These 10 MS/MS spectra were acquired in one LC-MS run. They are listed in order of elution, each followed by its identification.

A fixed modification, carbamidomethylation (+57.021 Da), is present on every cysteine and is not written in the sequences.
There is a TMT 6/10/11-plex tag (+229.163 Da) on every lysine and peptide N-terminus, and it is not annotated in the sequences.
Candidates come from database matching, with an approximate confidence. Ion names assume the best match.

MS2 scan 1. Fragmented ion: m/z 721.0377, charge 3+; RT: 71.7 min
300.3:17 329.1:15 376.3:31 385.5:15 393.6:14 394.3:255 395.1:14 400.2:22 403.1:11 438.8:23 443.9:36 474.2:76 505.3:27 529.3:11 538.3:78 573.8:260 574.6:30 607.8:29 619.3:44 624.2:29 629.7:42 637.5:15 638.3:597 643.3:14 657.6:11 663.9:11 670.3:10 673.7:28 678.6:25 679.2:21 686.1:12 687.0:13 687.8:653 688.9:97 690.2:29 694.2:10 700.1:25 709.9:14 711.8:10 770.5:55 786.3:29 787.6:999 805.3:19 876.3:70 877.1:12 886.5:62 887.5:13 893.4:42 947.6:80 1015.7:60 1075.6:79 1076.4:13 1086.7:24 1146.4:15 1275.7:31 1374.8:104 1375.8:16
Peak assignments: 376.3 [y1], 505.3 [y2], 619.3 [y3], 787.6 [y5], 394.3 [y5(2+)], 886.5 [y6], 443.9 [y6(2+)], 1015.7 [y7], 1086.7 [y8], 607.8 [y9(2+)], 876.3 [b7], 947.6 [b8], 474.2 [b8(2+)], 1075.6 [b9], 538.3 [b9(2+)], 573.8 [b10(2+)], 1275.7 [b11], 638.3 [b11(2+)], 1374.8 [b12], 687.8 [b12(2+)], 893.4 [b16(2+)], 770.5 [y5-NH3], 887.5 [y6 M+1], 1076.4 [b9 M+1], 1375.8 [b12 M+1]
Sequence: TMGNDGAAQAEVPANEK
Estimated confidence: very high
Other possibilities: -
Calculated monoisotopic mass: 2160.0887 Da
Bonds covered: 9 of 16
Species: Paratrimastix pyriformis
Neutral mass: 2160.091 Da
Residues whose order the peaks leave open: T1-A7, P13-A14

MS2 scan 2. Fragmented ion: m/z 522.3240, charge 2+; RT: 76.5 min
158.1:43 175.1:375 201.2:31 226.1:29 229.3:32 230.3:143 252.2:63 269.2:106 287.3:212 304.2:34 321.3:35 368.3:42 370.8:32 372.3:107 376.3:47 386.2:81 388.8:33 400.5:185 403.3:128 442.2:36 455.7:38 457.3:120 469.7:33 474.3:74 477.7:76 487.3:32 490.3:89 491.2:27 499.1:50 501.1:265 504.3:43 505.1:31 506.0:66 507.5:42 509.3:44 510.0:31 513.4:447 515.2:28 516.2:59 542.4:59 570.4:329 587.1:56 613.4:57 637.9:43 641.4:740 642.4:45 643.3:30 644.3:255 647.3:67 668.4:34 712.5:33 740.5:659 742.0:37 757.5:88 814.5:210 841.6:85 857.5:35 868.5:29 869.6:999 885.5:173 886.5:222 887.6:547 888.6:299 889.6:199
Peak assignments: 175.1 [y1], 304.2 [y2], 403.3 [y3], 474.3 [y4], 644.3 [y6], 757.5 [y7], 287.3 [b1], 400.5 [b2], 457.3 [b3], 570.4 [b4], 641.4 [b5], 740.5 [b6], 869.6 [b7], 158.1 [y1-NH3], 386.2 [y3-NH3], 372.3 [a2], 613.4 [a5], 712.5 [a6], 841.6 [a7], 513.4 [parent-H2O(2+)], 642.4 [b5 M+1]
Sequence: GLGLAVER
Estimated confidence: very high
Other possibilities: -
Calculated monoisotopic mass: 1042.6338 Da
Bonds covered: 7 of 7
Species: Paratrimastix pyriformis
Neutral mass: 1042.633 Da
Residues whose order the peaks leave open: none

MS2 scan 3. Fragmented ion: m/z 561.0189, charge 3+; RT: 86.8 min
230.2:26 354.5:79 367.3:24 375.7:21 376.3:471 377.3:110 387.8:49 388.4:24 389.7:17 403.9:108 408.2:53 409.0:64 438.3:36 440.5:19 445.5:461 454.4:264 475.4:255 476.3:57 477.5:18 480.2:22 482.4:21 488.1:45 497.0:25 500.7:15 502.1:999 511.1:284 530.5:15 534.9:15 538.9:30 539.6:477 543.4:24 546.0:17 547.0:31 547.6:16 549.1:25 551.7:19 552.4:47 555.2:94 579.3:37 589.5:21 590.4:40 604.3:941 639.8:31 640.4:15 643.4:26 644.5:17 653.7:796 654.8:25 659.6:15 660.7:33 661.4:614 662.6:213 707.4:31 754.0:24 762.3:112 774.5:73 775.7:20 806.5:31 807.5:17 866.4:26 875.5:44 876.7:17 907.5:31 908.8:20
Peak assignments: 376.3 [y1], 475.4 [y2], 661.4 [y4], 774.5 [y5], 387.8 [y5(2+)], 875.5 [y6], 438.3 [y6(2+)], 367.3 [b1], 579.3 [b3], 707.4 [b4], 806.5 [b5], 403.9 [b5(2+)], 454.4 [b6(2+)], 511.1 [b7(2+)], 539.6 [b8(2+)], 653.7 [b10(2+)], 643.4 [y4-H2O], 445.5 [b6-H2O(2+)], 502.1 [b7-H2O(2+)], 604.3 [y3 or b9(2+)], 555.2 [parent-H2O(3+)], 377.3 [y1 M+1], 476.3 [y2 M+1], 662.6 [y4 M+1], 807.5 [b5 M+1], 876.7 [y6 M+1]
Sequence: HIVQVTIGEVK
Estimated confidence: very high
Other possibilities: -
Calculated monoisotopic mass: 1680.0340 Da
Bonds covered: 9 of 10
Species: Paratrimastix pyriformis
Neutral mass: 1680.035 Da
Residues whose order the peaks leave open: I2-V3

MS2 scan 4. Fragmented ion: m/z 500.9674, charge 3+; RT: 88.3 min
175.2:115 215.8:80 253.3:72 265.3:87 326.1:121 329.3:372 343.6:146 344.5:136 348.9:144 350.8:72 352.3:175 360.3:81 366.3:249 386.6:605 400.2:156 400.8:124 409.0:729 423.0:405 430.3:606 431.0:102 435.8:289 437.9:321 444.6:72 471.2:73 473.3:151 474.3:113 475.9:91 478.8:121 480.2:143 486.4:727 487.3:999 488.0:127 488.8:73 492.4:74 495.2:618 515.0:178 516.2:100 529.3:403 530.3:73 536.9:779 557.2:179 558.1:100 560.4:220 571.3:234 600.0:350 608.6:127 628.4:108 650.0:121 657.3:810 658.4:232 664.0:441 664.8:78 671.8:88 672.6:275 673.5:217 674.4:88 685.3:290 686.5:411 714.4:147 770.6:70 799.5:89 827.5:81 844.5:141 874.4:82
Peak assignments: 175.2 [y1], 360.3 [y3], 473.3 [y4], 560.4 [y5], 657.3 [y6], 329.3 [y6(2+)], 770.6 [y7], 366.3 [b4(2+)], 844.5 [b5], 423.0 [b5(2+)], 471.2 [b6(2+)], 515.0 [b7(2+)], 571.3 [b8(2+)], 600.0 [b9(2+)], 664.0 [b10(2+)], 714.4 [b4-NH3], 495.2 [parent-H2O(3+)], 658.4 [y6 M+1]
Sequence: RFPTLPSLGQR
Estimated confidence: very high
Other possibilities: -
Calculated monoisotopic mass: 1499.8775 Da
Bonds covered: 7 of 10
Species: Paratrimastix pyriformis
Neutral mass: 1499.880 Da
Residues whose order the peaks leave open: R1-T4

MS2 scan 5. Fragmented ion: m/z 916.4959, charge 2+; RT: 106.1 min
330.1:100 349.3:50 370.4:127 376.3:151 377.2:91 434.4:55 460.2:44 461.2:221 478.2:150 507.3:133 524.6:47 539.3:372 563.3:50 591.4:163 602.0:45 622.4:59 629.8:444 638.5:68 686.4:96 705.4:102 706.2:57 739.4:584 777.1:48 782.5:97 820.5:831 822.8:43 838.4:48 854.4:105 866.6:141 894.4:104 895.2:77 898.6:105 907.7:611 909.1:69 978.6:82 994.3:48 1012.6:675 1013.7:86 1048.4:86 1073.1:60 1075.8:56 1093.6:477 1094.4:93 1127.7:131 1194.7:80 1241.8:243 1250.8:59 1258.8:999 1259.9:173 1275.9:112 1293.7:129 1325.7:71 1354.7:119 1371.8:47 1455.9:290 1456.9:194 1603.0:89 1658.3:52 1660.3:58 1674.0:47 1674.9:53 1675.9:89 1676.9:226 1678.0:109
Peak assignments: 376.3 [y1], 539.3 [y2], 638.5 [y3], 739.4 [y4], 854.4 [y5], 1012.6 [y7], 1127.7 [y8], 1241.8 [y9], 1354.7 [y10], 1455.9 [y11], 478.2 [b2], 591.4 [b3], 705.4 [b4], 820.5 [b5], 978.6 [b7], 1093.6 [b8], 1194.7 [b9], 1293.7 [b10], 460.2 [b2-H2O], 1275.9 [b10-H2O], 349.3 [a1], 563.3 [a3], 907.7 [parent-H2O(2+)], 706.2 [b4 M+1], 1013.7 [y7 M+1], 1456.9 [y11 M+1]
Sequence: FTLNDSADTVYK
Estimated confidence: very high
Other possibilities: -
Calculated monoisotopic mass: 1830.9769 Da
Bonds covered: 10 of 11
Species: Paratrimastix pyriformis
Neutral mass: 1830.977 Da
Residues whose order the peaks leave open: S6-A7

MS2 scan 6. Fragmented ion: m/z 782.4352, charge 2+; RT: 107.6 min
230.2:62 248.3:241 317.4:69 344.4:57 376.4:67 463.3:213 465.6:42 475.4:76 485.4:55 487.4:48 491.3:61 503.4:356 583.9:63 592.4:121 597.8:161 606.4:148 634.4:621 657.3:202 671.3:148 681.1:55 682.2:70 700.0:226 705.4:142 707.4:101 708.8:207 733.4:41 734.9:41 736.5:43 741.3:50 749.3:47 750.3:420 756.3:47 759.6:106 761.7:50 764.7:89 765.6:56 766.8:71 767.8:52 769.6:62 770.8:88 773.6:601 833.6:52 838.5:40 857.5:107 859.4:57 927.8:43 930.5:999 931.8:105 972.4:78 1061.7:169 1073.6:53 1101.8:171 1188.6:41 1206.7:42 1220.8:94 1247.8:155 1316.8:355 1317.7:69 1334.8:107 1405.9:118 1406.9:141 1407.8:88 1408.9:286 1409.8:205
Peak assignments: 376.4 [y1], 463.3 [y2], 592.4 [y3], 705.4 [y4], 833.6 [y5], 930.5 [y6], 1061.7 [y7], 1247.8 [y8], 317.4 [b1], 503.4 [b2], 634.4 [b3], 859.4 [b5], 972.4 [b6], 1101.8 [b7], 1188.6 [b8], 485.4 [b2-H2O], 475.4 [a2], 606.4 [a3], 1073.6 [a7], 773.6 [parent-H2O(2+)]
Sequence: SWMPQLESK
Estimated confidence: very high
Other possibilities: -
Calculated monoisotopic mass: 1562.8532 Da
Bonds covered: 8 of 8
Species: Paratrimastix pyriformis
Neutral mass: 1562.856 Da
Residues whose order the peaks leave open: none

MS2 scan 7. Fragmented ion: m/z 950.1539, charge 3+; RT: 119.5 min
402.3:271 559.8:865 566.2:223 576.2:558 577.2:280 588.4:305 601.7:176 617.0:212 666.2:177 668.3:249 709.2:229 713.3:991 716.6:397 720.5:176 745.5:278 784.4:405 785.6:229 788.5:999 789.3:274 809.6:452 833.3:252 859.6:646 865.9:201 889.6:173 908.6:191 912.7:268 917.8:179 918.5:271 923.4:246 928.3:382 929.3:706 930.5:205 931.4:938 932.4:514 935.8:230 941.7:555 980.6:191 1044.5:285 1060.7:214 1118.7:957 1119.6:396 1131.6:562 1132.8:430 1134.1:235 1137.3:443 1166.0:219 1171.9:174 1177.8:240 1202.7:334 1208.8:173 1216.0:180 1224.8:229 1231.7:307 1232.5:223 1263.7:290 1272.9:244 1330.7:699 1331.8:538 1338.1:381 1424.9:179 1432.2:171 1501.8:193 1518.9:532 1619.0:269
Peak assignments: 576.2 [y5], 713.3 [y6], 784.4 [y7], 931.4 [y8], 1044.5 [y9], 1131.6 [y10], 566.2 [y10(2+)], 1202.7 [y11], 601.7 [y11(2+)], 709.2 [y13(2+)], 809.6 [y15(2+)], 865.9 [y16(2+)], 923.4 [y17(2+)], 980.6 [y18(2+)], 402.3 [b2], 588.4 [b4], 788.5 [b6], 889.6 [b7], 1118.7 [b9], 1231.7 [b10], 716.6 [b12(2+)], 859.6 [b15(2+)], 1137.3 [b20(2+)], 1166.0 [b21(2+)], 1338.1 [b24(2+)], 1330.7 [y12 or b11], 1501.8 [y14-NH3 or b13-NH3], 1518.9 [b13 or y14], 577.2 [y5 M+1], 789.3 [b6 M+1], 932.4 [y8 M+1], 1119.6 [b9 M+1], 1132.8 [y10 M+1]
Sequence: GDSVTVTNDIVTSQASLFAHGNVMR
Estimated confidence: very high
Other possibilities: -
Calculated monoisotopic mass: 2847.4388 Da
Bonds covered: 17 of 24
Species: Paratrimastix pyriformis
Neutral mass: 2847.440 Da
Residues whose order the peaks leave open: G1-D2, S3-V4, T5-V6, V11-T12, S13-Q14, N22-M24

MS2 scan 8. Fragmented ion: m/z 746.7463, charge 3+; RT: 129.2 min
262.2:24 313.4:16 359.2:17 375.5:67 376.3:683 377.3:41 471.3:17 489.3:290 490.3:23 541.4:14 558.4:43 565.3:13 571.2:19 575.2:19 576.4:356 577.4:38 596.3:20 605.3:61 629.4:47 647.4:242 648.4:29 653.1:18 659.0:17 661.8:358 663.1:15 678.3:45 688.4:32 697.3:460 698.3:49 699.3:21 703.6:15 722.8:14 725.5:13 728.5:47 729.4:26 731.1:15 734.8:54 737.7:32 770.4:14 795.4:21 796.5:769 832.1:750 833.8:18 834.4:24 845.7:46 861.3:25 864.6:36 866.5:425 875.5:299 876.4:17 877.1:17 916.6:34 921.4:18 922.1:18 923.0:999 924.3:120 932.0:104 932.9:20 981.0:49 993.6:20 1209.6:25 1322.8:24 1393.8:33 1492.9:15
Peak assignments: 376.3 [y1], 489.3 [y2], 576.4 [y3], 647.4 [y4], 845.7 [y6], 916.6 [y7], 565.3 [b3], 678.3 [b4], 864.6 [b6], 1209.6 [b9], 605.3 [b9(2+)], 1322.8 [b10], 661.8 [b10(2+)], 1393.8 [b11], 697.3 [b11(2+)], 796.5 [b13(2+)], 832.1 [b14(2+)], 875.5 [b15(2+)], 932.0 [b16(2+)], 558.4 [y3-H2O], 629.4 [y4-H2O], 728.5 [y5-H2O], 596.3 [b9-H2O(2+)], 866.5 [b15-H2O(2+)], 923.0 [b16-H2O(2+)], 377.3 [y1 M+1], 490.3 [y2 M+1], 577.4 [y3 M+1], 648.4 [y4 M+1]
Sequence: DGYLGEGCQIAVVASLK
Estimated confidence: very high
Other possibilities: -
Calculated monoisotopic mass: 2237.2131 Da
Bonds covered: 10 of 16
Species: Paratrimastix pyriformis
Neutral mass: 2237.217 Da
Residues whose order the peaks leave open: D1-Y3, G5-E6, G7-Q9

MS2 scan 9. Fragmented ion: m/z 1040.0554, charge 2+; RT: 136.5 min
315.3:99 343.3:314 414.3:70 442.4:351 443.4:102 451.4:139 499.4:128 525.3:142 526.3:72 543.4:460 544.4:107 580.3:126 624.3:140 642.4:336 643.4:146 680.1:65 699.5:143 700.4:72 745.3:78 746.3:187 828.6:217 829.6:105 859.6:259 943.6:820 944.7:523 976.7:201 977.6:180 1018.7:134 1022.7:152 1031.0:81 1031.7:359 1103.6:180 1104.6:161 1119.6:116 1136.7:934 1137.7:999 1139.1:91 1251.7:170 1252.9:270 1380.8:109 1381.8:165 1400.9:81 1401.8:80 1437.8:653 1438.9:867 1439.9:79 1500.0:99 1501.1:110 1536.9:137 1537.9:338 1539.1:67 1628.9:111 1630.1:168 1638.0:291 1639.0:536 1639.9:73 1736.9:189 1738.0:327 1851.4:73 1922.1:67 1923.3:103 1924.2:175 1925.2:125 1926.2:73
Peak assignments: 451.4 [y3], 580.3 [y4], 976.7 [y8], 1136.7 [y9], 1251.7 [y10], 1380.8 [y11], 1437.8 [y12], 1536.9 [y13], 1638.0 [y14], 1736.9 [y15], 343.3 [b1], 442.4 [b2], 543.4 [b3], 642.4 [b4], 699.5 [b5], 828.6 [b6], 943.6 [b7], 1103.6 [b8], 1400.9 [b11], 1500.0 [b12], 1628.9 [b13], 1119.6 [y9-NH3], 624.3 [b4-H2O], 315.3 [a1], 414.3 [a2], 1031.0 [parent-H2O(2+)], 443.4 [b2 M+1], 544.4 [b3 M+1], 643.4 [b4 M+1], 700.4 [b5 M+1], 829.6 [b6 M+1], 944.7 [b7 M+1], 1401.8 [b11 M+1], 1501.1 [b12 M+1]
Sequence: LVTVGEDCPSLVEYLR
Estimated confidence: very high
Other possibilities: -
Calculated monoisotopic mass: 2078.0921 Da
Bonds covered: 11 of 15
Species: Paratrimastix pyriformis
Neutral mass: 2078.096 Da
Residues whose order the peaks leave open: P9-L11, Y14-R16

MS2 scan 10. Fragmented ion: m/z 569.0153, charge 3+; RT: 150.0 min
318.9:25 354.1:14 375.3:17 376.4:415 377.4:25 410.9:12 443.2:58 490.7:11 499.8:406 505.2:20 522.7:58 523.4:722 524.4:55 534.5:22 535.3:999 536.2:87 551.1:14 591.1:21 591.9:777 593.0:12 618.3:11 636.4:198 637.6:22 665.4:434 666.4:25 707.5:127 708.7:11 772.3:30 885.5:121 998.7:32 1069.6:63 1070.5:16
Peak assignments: 376.4 [y1], 523.4 [y2], 636.4 [y3], 318.9 [y3(2+)], 707.5 [y4], 885.5 [b6], 998.7 [b7], 499.8 [b7(2+)], 1069.6 [b8], 535.3 [b8(2+)], 591.9 [b9(2+)], 665.4 [b10(2+)], 377.4 [y1 M+1], 524.4 [y2 M+1], 637.6 [y3 M+1], 1070.5 [b8 M+1]
Sequence: QLDGELIALFK
Estimated confidence: very high
Other possibilities: -
Calculated monoisotopic mass: 1704.0228 Da
Bonds covered: 5 of 10
Species: Paratrimastix pyriformis
Neutral mass: 1704.024 Da
Residues whose order the peaks leave open: Q1-L6

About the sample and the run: Organism of origin: Paratrimastix pyriformis. Conditions of this sample: material: cells; tmt channels: differential centrifugation subcellular fractions (LOPIT). The peptides come from proteins digested with trypsin. Fragmentation: CID; instrument: Orbitrap Fusion. Fragment tolerance: 0.5 m/z.